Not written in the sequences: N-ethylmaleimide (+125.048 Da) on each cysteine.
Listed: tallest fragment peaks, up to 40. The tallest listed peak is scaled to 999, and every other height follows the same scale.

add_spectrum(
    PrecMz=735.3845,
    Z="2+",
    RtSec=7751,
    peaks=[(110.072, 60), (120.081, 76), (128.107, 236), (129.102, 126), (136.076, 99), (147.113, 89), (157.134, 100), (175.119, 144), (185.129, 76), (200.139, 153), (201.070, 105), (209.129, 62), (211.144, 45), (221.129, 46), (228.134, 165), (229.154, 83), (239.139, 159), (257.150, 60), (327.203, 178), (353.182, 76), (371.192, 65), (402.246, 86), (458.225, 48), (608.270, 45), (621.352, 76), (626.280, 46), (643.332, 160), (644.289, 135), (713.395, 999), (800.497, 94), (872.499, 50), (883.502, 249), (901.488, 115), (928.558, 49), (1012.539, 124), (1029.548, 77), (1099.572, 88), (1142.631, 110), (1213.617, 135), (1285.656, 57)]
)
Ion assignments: 175.119 = y1 +R | 402.246 = y3 +NL | 713.395 = y6 +PVD | 883.502 = y8 +GI | 1012.539 = y9 +E | 1099.572 = y10 +S | 1213.617 = y11 +N | 257.150 = b2 +(+42.01)-LT | 371.192 = b3 +N | 458.225 = b4 +S | 644.289 = b6 +EG | 239.139 = b2-H2O | 353.182 = b3-H2O | 626.280 = b6-H2O | 128.107 = a1 | 229.154 = a2 | 200.139 = int NL-CO | 211.144 = int IP | 228.134 = int NL
Plausible peptides:
1) (+42.01)-LTNSEGIPVDNLR	probable, 85%
2) anything else	unlikely, 15%
Chemical formula: C62H104N18O23
Monoisotopic mass: 1468.7522 Da
Share of listed intensity explained: 63%
Bonds covered: 8 of 12
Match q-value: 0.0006
Protein: Filamin-A (cher, Q9VEN1)
Protein positions: 1067-1079
Organism: Drosophila melanogaster
Residues whose order the peaks leave open: L1-T2, P8-D10, N11-L12

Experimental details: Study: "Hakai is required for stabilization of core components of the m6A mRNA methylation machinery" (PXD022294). Biological source: Drosophila melanogaster. Sample conditions: strain: S2R+; material: cells; genotype: control knockdown (lacZ dsRNA). Digestion of the proteins employed trypsin. Instrument: Q Exactive Plus; fragmentation: HCD.